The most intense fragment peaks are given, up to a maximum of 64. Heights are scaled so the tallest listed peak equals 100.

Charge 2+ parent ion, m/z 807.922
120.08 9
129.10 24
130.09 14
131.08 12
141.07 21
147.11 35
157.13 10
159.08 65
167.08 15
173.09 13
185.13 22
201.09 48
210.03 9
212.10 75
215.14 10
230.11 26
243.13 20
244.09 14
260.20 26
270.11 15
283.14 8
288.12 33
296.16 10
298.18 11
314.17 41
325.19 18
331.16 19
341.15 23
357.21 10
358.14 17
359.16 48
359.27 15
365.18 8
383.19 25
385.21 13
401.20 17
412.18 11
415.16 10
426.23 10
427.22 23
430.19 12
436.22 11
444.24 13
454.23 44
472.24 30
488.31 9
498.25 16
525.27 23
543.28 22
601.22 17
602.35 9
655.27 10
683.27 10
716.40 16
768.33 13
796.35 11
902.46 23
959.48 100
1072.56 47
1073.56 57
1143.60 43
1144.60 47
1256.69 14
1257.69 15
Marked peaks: 147.11 (y_1), 260.20 (y_2), 359.27 (y_3), 488.31 (y_4), 602.35 (y_5), 716.40 (y_6), 902.46 (y_7), 959.48 (y_8), 1072.56 (y_9), 1143.60 (y_10), 1256.69 (y_11), 159.08 (b_2), 230.11 (b_3), 359.16 (b_4), 472.24 (b_5), 543.28 (b_6), 129.10 (y_1-H2O), 130.09 (y_1-NH3), 141.07 (b_2-H2O), 212.10 (b_3-H2O), 341.15 (b_4-H2O), 454.23 (b_5-H2O), 525.27 (b_6-H2O), 131.08 (a_2), 331.16 (a_4), 444.24 (a_5), 157.13 (LA-CO internal), 173.09 (AE-CO internal), 185.13 (LA internal), 201.09 (AE internal), 215.14 (EL-CO internal), 243.13 (EL internal), 244.09 (GE[Carbamidomethyl] internal), 270.11 (SAE-H2O internal), 288.12 (SAE internal), 296.16 (AEL-H2O internal), 314.17 (AEL internal), 358.14 (GE[Carbamidomethyl]N internal), 401.20 (SAEL internal), 415.16 (E[Carbamidomethyl]NN internal), 1073.56 (y_9 13C), 1144.60 (y_10 13C), 1257.69 (y_11 13C)
Leading candidate: ASAELALGE[Carbamidomethyl]NNEVLK
Probability correct: 0.90
Modifications: carbamidomethylation on E9
Elemental formula: C68H115N19O26
Monoisotopic mass: 1613.8261 Da
Backbone bonds with an ion: 13 of 14
From protein: Aspartate aminotransferase, mitochondrial (Got2, P05202)
Position in protein: 108-122
Protein's organism: Mus musculus

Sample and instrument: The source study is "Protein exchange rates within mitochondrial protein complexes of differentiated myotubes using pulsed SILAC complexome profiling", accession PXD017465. Sample source (organism): Mus musculus. Proteolysis: trypsin. MS2 spectra: HCD, acquired on Q Exactive.